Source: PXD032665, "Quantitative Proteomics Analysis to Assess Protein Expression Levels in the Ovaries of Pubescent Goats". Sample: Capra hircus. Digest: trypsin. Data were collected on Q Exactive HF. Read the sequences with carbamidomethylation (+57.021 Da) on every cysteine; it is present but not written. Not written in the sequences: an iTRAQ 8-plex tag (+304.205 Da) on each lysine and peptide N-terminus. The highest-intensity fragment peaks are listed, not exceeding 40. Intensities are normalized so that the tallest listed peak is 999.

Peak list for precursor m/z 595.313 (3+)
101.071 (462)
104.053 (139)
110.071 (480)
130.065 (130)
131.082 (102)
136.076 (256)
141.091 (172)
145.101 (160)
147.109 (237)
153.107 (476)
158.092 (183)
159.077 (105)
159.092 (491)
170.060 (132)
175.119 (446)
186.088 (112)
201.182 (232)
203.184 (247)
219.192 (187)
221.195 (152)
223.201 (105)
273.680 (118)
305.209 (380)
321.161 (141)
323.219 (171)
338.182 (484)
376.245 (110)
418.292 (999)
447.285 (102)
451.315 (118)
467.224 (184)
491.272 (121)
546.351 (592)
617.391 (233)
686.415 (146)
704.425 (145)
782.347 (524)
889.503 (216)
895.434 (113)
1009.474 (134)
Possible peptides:
1. LQASANLWEEYR: confident
Modifications: only the fixed ones
Matched intensity: 59%
Bonds covered: 10 of 11
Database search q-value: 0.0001
Ion assignments:
101.071 (462) "Imm-Q"
104.053 (139) "none"
110.071 (480) "none"
130.065 (130) "none"
131.082 (102) "AS-CO internal"
136.076 (256) "Imm-Y"
141.091 (172) "none"
145.101 (160) "none"
147.109 (237) "none"
153.107 (476) "none"
158.092 (183) "y1-NH3+"
159.077 (105) "AS internal"
159.092 (491) "Imm-W"
170.060 (132) "none"
175.119 (446) "y1+"
186.088 (112) "AN internal"
201.182 (232) "none"
203.184 (247) "none"
219.192 (187) "none"
221.195 (152) "none"
223.201 (105) "none"
273.680 (118) "none"
305.209 (380) "none"
321.161 (141) "none"
323.219 (171) "none"
338.182 (484) "y2+"
376.245 (110) "none"
418.292 (999) "b1+"
447.285 (102) "none"
451.315 (118) "none"
467.224 (184) "y3+"
491.272 (121) "none"
546.351 (592) "b2+"
617.391 (233) "b3+"
686.415 (146) "b4-H2O+"
704.425 (145) "b4+"
782.347 (524) "y5+"
889.503 (216) "b6+"
895.434 (113) "y6+"
1009.474 (134) "y7+"